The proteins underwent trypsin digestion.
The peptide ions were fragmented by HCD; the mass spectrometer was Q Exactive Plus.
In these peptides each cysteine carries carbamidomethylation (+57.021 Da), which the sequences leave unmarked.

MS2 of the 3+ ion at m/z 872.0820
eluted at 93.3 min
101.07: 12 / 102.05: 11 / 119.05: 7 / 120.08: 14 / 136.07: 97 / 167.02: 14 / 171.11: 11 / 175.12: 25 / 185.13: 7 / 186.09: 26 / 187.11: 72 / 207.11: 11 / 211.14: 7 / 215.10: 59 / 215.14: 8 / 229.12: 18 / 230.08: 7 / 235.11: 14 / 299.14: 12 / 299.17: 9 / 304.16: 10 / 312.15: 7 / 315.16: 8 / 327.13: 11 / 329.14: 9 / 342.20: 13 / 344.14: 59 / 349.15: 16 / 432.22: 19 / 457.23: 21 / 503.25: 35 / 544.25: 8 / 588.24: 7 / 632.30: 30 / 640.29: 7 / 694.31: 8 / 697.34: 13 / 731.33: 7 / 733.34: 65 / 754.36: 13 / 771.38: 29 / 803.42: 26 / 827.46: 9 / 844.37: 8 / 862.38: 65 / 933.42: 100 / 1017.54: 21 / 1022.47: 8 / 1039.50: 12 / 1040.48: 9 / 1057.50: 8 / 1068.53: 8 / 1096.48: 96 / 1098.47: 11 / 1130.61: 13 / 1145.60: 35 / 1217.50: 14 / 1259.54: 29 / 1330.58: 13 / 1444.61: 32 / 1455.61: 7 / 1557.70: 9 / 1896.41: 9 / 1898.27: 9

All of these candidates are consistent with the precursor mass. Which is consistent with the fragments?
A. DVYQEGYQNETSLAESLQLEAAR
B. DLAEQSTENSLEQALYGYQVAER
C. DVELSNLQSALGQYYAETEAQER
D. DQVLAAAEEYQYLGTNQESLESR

C
Matching the b and y ions to the spectrum gives 2 for A, 3 for B, 18 for C and 1 for D.

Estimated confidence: 99%
Fragment assignments:
mz,ion
933.42,y8
136.07,immonium Y
1096.48,y9
187.11,a2
862.38,y7
733.34,y6
344.14,b3
215.10,b2
503.25,y4
1444.61,y12
632.30,y5
1259.54,y10
771.38,b7
186.09,int. GQ
175.12,y1
457.23,b4
432.22,y3
229.12,int. VE
349.15,int. GQY
235.11,int. YA
754.36,b7-NH3
342.20,int. VEL
101.07,immonium Q
1039.50,b10-H2O
299.14,int. YY-CO
102.05,immonium E
327.13,int. YY
207.11,int. YA-CO
171.11,int. LG
304.16,y2
1557.70,y13
1040.48,b10-NH3
299.17,int. LGQ
329.14,int. EAQ
844.37,y7-H2O
544.25,b5
315.16,int. LSN
1057.50,b10
694.31,y11(2+)
185.13,int. AL
640.29,b6-H2O